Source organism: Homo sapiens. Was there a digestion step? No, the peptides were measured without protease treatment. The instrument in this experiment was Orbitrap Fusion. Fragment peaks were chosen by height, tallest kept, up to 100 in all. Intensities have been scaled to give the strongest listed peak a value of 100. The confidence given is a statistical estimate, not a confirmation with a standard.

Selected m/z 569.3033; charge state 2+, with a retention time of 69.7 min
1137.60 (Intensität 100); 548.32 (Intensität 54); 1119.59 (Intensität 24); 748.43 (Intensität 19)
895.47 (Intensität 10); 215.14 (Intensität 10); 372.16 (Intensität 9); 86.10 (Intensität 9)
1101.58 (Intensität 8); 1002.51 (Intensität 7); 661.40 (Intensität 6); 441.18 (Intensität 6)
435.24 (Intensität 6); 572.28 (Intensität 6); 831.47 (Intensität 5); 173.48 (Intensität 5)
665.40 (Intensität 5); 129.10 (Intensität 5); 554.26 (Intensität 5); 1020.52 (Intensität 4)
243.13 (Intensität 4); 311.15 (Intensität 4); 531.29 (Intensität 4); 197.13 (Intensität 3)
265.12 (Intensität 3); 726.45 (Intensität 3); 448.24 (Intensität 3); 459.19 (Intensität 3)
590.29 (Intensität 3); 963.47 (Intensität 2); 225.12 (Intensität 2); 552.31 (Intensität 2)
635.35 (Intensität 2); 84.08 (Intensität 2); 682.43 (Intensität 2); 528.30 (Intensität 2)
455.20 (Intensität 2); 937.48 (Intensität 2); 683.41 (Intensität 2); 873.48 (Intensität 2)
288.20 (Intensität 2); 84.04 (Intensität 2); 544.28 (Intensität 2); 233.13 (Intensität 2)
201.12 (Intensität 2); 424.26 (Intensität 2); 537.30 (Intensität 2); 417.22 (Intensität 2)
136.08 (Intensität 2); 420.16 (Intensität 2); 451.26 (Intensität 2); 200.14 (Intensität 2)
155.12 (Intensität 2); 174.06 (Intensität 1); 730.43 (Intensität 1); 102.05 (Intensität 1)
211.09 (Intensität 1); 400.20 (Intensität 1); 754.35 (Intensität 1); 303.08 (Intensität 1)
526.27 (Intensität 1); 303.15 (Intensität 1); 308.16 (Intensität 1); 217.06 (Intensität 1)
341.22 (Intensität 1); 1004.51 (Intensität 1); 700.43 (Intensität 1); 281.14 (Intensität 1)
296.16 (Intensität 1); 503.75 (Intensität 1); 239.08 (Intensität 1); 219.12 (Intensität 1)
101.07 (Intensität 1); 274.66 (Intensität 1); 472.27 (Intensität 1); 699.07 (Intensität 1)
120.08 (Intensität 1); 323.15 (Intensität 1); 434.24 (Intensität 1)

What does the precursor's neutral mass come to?
Mass (neutral) 1136.592 Da, computed as (m/z − 1.00728) × 2.

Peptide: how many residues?
It has 9 residues.

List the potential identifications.
#1 ELM(ox)SLPYRL, confident

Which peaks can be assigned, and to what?
1137.60 (prec) | 548.32 (y4) | 748.43 (y6) | 895.47 (y7) | 215.14 (a2) | 372.16 (b3-H2O) | 86.10 (imm(L/I)) | 661.40 (y5) | 572.28 (b5-H2O) | 831.47 (y7-CH4SO) | 243.13 (b2) | 531.29 (y4-NH3) | 448.24 (y7++) | 459.19 (b4-H2O) | 590.29 (b5) | 225.12 (b2-H2O) | 288.20 (y2) | 84.04 (imm(E-H2O)) | 537.30 (prec-CH4SO++) | 417.22 (internal PYR) | 136.08 (imm(Y)) | 451.26 (y3) | 730.43 (y6-H2O) | 102.05 (a1) | 503.75 (b8++) | 274.66 (y4++) | 434.24 (y3-NH3)

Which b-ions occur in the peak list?
b2, b5 and b8.

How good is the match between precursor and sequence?
Taking 569.3023 as the calculated m/z, the error equals +1.8 ppm.

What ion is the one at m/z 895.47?
You are looking at y7 at m/z 895.47, which corresponds to the last 7 residues (MSLPYRL), charge 1+.